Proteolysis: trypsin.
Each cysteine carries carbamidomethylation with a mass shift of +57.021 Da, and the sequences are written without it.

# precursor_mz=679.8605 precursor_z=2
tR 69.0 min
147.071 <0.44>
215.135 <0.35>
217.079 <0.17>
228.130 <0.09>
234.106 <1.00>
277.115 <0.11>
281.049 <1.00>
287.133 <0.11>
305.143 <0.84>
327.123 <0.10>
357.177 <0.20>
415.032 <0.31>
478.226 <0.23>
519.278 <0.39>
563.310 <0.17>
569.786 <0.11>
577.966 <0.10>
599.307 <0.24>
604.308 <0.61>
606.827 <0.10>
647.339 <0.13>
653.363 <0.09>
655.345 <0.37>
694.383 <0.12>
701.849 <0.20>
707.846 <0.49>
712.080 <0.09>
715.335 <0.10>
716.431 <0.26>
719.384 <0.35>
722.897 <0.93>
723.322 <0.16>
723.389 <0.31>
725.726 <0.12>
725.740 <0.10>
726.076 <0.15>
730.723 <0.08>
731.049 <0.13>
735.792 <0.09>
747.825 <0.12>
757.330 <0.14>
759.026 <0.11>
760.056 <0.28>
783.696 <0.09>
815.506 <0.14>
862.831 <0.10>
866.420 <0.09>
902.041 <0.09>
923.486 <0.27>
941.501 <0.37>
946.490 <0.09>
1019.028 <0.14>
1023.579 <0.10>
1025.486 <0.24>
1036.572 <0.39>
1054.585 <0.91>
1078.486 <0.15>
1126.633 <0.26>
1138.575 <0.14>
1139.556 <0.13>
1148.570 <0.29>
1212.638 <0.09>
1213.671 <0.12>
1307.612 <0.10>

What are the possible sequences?
ELLNELQTIASQ, secure

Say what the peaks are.
234.11 y2, 1054.59 b9, 305.14 y3, 1036.57 b9-H2O, 519.28 y5, 941.50 b8, 215.14 a2, 923.49 b8-H2O, 599.31 b5, 357.18 LNE internal, 217.08 y2-NH3, 647.34 y6, 694.38 b6-H2O, 287.13 y3-H2O, 1212.64 b11

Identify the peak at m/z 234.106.
mz=234.106; ion=y2; description=the last 2 residues (SQ), charge 1+

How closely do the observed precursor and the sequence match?
Calc. m/z 679.8617, error -1.8 ppm.

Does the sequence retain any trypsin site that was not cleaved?
No site was missed.

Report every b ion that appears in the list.
b5, b8, b9 and b11.